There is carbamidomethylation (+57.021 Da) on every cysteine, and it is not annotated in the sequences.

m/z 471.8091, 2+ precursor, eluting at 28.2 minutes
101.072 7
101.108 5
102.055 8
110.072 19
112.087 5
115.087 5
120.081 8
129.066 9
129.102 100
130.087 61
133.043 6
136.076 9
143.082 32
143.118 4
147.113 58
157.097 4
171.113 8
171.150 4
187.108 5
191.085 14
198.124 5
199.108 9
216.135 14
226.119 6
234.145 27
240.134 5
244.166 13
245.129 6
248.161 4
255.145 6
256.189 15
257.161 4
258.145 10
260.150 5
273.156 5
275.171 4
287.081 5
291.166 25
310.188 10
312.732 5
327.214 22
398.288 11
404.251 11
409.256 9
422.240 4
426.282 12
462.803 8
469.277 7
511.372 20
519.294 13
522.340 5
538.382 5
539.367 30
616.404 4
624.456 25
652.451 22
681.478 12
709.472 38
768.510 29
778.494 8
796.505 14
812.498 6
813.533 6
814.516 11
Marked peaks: y1 +K at 147.113 | y2 +S at 234.145 | y3 +G at 291.166 | y4 +L at 404.251 | y6 +VI at 616.404 | b2 +LG at 171.113 | b3 +R at 327.214 | b4 +V at 426.282 | b5 +I at 539.367 | b6 +L at 652.451 | b7 +G at 709.472 | b8 +S at 796.505 | y1-H2O at 129.102 | y1-NH3 at 130.087 | y2-H2O at 216.135 | y3-H2O at 273.156 | y8-NH3 at 812.498 | b3-NH3 at 310.188 | b4-NH3 at 409.256 | b5-NH3 at 522.340 | b8-H2O at 778.494 | a2 at 143.118 | a4 at 398.288 | a5 at 511.372 | a6 at 624.456 | a7 at 681.478 | a8 at 768.510 | parent-H2O^2+ at 462.803 | int. LGS-H2O at 240.134 | int. LGS at 258.145 | Imm-K at 101.108 | Imm-R-NH3 at 112.087
Possible peptides:
* LGRVILGSK, probability 99%
Modifications: none | Formula: C42H79N13O11 | Calculated monoisotopic mass: 941.6022 Da | Residues whose order the peaks leave open: L1-G2

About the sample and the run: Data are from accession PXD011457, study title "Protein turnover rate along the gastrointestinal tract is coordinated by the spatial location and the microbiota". The sample under study is from Mus musculus. Conditions of this sample: fraction: SAX fraction pH 11. Protease: trypsin. The technique used to fragment the peptides was HCD.